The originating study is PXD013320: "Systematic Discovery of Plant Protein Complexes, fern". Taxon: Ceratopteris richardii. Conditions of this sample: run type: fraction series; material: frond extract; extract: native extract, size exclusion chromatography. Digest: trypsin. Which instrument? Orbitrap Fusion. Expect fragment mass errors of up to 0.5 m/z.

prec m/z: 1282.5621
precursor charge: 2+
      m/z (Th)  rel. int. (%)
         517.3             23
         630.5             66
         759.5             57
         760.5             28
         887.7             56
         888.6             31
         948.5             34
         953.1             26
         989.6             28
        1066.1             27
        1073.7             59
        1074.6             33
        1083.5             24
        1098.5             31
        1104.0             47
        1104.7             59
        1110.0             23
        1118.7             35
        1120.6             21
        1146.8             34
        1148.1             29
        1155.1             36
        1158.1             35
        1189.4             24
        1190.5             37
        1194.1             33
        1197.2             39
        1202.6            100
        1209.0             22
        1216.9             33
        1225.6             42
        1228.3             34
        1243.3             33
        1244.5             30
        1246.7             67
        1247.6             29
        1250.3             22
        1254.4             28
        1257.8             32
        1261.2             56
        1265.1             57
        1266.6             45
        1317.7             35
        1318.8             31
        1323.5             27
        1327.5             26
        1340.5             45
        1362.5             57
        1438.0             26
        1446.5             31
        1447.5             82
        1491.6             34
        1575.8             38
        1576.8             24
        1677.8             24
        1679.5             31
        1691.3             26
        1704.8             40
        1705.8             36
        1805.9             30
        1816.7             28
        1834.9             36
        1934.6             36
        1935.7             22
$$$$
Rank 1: TEEEEIEEEEDEWQELQTLR, 0.99
Mods: none; Monoisotopic mass: 2563.1086 Da; Precursor mass error: +0.4 ppm; Matched intensity: 33%; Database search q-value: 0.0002; From protein: Uncharacterized protein (KP509_02G017700, A0A8T2V3P0); Location: 663-682; Neutral mass: 2563.110 Da; Order not fixed by the main ion series: T1-E7, Q17-R20
Identified fragments: [(517.3, "y4"), (630.5, "y5"), (759.5, "y6"), (760.5, "y6 isotope"), (989.6, "b8"), (1073.7, "y8"), (1074.6, "y8 isotope"), (1202.6, "y9"), (1317.7, "y10"), (1318.8, "y10 isotope"), (1362.5, "b11"), (1446.5, "y11"), (1491.6, "b12"), (1575.8, "y12"), (1576.8, "y12 isotope"), (1677.8, "b13"), (1704.8, "y13"), (1705.8, "y13 isotope"), (1816.7, "y14-NH3")]